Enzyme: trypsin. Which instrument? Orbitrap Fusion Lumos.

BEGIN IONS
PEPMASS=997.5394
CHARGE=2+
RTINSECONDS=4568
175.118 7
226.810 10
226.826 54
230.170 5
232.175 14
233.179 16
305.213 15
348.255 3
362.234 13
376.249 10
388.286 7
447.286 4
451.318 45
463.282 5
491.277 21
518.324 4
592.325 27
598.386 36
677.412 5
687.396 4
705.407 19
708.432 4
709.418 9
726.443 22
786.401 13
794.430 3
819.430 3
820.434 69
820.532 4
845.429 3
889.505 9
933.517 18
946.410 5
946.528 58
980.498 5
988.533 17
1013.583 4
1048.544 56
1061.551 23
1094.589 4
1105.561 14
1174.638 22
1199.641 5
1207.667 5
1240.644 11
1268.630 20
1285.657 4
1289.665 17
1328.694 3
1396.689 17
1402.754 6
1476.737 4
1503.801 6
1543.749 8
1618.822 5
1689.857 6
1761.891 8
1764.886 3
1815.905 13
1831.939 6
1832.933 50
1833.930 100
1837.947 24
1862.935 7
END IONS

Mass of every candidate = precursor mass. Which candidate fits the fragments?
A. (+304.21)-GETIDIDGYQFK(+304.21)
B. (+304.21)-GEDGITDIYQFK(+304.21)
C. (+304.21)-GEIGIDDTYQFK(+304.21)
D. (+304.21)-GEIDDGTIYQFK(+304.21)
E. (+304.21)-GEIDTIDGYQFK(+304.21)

A fits best.

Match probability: 99%
Identified fragments: 451.318: y1 +K(+304.21), 598.386: y2 +F, 726.443: y3 +Q, 889.505: y4 +Y, 946.528: y5 +G, 1061.551: y6 +D, 1174.638: y7 +I, 1289.665: y8 +D, 1402.754: y9 +I, 1503.801: y10 +T, 362.234: b1 +(+304.21)-G, 491.277: b2 +E, 592.325: b3 +T, 705.407: b4 +I, 820.434: b5 +D, 933.517: b6 +I, 1048.544: b7 +D, 1105.561: b8 +G, 1268.630: b9 +Y, 1396.689: b10 +Q, 1543.749: b11 +F, 708.432: y3-H2O, 709.418: y3-NH3, 687.396: b4-H2O, 463.282: a2, 677.412: a4, 988.533: precursor-H2O++, 305.213: cleaved tag